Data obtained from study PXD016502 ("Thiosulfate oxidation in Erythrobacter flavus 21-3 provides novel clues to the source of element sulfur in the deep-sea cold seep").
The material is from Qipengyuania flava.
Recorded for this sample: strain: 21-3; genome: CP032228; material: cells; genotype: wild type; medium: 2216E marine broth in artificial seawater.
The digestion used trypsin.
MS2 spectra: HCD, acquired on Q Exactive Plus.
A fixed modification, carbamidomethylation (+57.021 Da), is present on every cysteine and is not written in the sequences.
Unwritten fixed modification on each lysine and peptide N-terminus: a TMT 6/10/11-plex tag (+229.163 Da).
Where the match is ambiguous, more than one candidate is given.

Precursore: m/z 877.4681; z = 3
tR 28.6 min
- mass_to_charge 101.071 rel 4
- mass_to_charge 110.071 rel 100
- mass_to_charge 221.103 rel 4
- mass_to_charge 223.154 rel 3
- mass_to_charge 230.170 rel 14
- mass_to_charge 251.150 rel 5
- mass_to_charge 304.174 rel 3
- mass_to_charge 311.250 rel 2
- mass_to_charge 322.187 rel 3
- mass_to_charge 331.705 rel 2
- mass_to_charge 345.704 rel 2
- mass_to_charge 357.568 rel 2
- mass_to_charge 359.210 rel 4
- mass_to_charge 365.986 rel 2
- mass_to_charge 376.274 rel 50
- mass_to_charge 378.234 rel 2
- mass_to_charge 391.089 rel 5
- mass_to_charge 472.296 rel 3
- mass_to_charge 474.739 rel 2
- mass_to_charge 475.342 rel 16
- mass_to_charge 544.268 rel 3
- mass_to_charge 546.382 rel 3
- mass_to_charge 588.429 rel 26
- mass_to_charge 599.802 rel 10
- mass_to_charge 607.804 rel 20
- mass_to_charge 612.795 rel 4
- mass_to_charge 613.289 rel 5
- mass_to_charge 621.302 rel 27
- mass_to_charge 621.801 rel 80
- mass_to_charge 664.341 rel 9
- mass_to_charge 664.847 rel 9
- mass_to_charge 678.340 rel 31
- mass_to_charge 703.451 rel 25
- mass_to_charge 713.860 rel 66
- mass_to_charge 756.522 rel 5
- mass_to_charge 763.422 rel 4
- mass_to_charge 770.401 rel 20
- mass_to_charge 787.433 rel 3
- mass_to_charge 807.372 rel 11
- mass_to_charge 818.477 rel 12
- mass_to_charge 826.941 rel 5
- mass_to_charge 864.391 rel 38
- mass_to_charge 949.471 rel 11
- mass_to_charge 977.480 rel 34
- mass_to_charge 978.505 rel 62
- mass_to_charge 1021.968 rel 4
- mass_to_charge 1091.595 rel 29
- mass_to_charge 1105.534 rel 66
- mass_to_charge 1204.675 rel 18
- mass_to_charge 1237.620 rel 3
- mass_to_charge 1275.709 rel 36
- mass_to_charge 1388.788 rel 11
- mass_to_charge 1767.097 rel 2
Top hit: EFN[Deamidated]GEGIQHIALICDDLVK (confidence 0.98)
Precursor error: -0.1 ppm
Intensity explained: 85%
Bond coverage: 16 of 18
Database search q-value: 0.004
Precursor neutral mass: 2629.382 Da
Stretches of unproven order: F2-N3, G4-E5
Fragment ions:
110.071: imm(H)
621.801: b9++
713.860: b11++
1105.534: b8
978.505: y6
376.274: y1
864.391: b6
1275.709: y9
977.480: b7
1091.595: y7
621.302: b3
588.429: y3
703.451: y4
770.401: b12++
1204.675: y8
475.342: y2
230.170: intact tag
818.477: y5
1388.788: y10
807.372: b5
391.089: int CDD
251.150: int HI
613.289: b9-NH3++
826.941: b13++
763.422: y11++
359.210: b1
612.795: b9-H2O++
101.071: imm(Q)
1021.968: b16++
223.154: int HI-CO
322.187: int HIA